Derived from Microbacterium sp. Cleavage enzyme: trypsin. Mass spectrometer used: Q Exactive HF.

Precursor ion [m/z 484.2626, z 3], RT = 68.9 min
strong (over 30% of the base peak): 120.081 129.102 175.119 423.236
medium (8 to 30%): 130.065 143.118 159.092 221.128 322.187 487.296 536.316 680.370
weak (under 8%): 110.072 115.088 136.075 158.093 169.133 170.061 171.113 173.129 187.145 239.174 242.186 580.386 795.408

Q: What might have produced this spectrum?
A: IKWEVDGSLTFR - confident, 98%

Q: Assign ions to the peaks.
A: 423.236: y3, 175.119: y1, 120.081: imm F, 322.187: y2, 159.092: imm W, 680.370: y6, 536.316: y4, 795.408: y7, 158.093: y1-NH3, 242.186: b2

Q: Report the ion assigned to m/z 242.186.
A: The peak at m/z 242.186 comes from b2, that is, the first 2 residues (IK), charge 1+.

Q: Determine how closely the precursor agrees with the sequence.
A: Theoretical m/z = 484.2611, thus error = +3.0 ppm.